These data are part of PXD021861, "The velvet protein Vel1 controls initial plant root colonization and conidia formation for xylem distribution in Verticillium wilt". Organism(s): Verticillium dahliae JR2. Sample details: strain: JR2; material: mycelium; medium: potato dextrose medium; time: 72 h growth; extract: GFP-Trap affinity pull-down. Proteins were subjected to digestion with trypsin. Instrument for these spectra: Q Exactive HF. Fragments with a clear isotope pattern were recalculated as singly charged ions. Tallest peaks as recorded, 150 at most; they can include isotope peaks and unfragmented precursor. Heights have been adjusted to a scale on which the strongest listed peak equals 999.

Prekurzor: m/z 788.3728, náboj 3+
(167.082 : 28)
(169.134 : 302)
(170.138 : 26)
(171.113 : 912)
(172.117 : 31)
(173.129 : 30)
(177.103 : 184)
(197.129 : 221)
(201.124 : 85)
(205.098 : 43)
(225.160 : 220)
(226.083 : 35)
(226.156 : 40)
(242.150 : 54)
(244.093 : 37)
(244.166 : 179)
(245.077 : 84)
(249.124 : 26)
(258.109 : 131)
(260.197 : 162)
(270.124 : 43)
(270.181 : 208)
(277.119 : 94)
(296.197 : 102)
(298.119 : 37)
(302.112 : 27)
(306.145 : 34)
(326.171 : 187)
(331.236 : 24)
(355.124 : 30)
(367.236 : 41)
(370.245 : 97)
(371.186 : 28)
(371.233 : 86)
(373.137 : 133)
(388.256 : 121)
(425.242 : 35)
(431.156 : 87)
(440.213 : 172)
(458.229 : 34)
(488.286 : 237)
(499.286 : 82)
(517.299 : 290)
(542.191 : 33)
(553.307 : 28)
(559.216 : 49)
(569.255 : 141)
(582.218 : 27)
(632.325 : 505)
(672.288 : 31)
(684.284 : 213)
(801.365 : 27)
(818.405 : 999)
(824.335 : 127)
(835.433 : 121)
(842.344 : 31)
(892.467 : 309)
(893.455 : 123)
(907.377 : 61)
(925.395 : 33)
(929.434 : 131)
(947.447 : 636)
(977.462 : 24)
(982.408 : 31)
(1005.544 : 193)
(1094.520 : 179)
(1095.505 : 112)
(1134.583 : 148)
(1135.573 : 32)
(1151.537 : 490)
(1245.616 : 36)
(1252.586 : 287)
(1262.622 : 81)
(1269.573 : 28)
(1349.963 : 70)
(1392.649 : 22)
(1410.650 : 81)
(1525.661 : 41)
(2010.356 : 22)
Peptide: VAVPVENEDGTTGFEWDEQLK
Certainty: 99%
Also possible: n/a
Mods: none; Chemical formula: C104H155N25O38; Species: Verticillium dahliae; Order not shown by the fragments: V1-A2, V5-D9, G10-T11, L20-K21
What each peak is:
169.134  int. VP-CO
170.138  int. VP-CO M+1
171.113  b2
172.117  b2 M+1
177.103  int. GF-CO
197.129  int. VP
205.098  int. GF
226.083  int. EN-H2O
242.150  int. QL
244.093  int. EN
245.077  int. ED
249.124  int. FE-CO
258.109  int. EQ
260.197  y2
270.181  b3
277.119  int. FE
296.197  int. VPV
302.112  int. WD
306.145  int. TGF
326.171  int. PVE
355.124  int. ENE-H2O
367.236  b4
370.245  y3-H2O
371.233  y3-NH3
373.137  int. ENE
388.256  y3
425.242  int. VPVE
431.156  int. EWD
440.213  int. PVEN
499.286  y4-H2O
517.299  y4
559.216  int. WDEQ
569.255  int. PVENE
632.325  y5
684.284  int. PVENED
818.405  y6
929.434  y7-H2O
947.447  y7
1094.520  y8
1151.537  y9
1252.586  y10
1392.649  y12-H2O
1410.650  y12